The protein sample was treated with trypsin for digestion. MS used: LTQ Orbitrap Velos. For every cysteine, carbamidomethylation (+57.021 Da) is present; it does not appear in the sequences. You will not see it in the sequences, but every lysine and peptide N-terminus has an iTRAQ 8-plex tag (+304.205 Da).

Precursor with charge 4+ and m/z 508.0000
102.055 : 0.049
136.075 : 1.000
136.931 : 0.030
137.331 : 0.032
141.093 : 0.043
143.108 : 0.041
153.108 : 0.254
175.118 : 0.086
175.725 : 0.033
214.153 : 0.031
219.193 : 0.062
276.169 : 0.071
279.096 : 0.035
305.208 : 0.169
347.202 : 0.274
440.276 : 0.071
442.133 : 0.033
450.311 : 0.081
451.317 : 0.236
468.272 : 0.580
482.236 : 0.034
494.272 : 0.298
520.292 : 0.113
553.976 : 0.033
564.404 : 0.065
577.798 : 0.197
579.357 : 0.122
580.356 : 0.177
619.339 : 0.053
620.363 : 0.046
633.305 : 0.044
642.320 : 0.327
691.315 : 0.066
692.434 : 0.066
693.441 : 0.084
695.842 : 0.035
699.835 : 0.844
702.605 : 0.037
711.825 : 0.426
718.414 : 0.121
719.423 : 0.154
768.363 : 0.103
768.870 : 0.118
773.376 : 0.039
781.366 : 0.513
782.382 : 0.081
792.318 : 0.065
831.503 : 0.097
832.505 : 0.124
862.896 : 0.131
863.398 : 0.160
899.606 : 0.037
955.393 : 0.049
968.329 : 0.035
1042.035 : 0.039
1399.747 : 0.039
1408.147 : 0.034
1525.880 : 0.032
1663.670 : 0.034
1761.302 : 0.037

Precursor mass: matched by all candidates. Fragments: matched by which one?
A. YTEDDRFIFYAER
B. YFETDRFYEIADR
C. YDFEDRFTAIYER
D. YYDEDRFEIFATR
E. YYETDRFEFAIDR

D fits best. Tally of matched b and y ions: 3 for A, 3 for B, 3 for C, 12 for D and 4 for E.

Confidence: firm, 99%
Peak annotations: y1 +R 175.118 | y2 +T 276.169 | y3 +A 347.202 | y4 +F 494.272 | y8^2 520.292 | y9^2 +D 577.798 | y10^2 +E 642.320 | y11^2 +D 699.835 | y12^2 +Y 781.366 | b1 +Y 468.272 | b8^2 711.825 | b9^2 +I 768.363 | y11-17^2 691.315 | a1 440.276 | int. YD 279.096 | imm(E) 102.055 | imm(Y) 136.075 | b9^2 iso1 768.870